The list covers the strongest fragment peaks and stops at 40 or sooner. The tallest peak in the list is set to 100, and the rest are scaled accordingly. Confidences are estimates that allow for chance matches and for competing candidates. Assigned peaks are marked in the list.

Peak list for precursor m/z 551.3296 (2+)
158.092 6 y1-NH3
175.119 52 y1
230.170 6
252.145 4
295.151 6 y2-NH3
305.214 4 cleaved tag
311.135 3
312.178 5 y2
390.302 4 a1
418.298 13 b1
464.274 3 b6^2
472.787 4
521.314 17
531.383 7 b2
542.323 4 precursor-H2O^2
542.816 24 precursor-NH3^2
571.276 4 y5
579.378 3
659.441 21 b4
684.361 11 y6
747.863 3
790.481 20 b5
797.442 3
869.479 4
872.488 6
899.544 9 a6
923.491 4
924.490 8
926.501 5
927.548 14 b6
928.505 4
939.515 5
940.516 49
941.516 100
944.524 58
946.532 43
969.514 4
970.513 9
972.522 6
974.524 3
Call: (tmtpro)-LLAGMHR
Estimated probability: 95%
Mods: a TMTpro tag on the N-terminus; Formula: C42[13C]7H85N13[15N]2O11S; Intensity explained: 37%; Backbone bonds with an ion: 5 of 6; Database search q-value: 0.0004; Protein match: GATOR2 complex protein MIOS (Mios, Q8VE19); Protein's organism: Mus musculus; Neutral mass: 1100.645 Da; Termini: one end was not made by the enzyme; Residues whose order the peaks leave open: A3-G4

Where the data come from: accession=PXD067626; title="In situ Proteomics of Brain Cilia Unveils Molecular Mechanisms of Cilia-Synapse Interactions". Biological source: Mus musculus. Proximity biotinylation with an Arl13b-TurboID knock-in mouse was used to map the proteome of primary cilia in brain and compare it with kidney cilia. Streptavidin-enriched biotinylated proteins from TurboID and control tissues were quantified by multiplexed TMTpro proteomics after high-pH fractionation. Experimental condition: extract: streptavidin-enriched biotinylated proteins; fraction: fraction 10. The peptides come from proteins digested with trypsin. MS2 fragmentation method: HCD.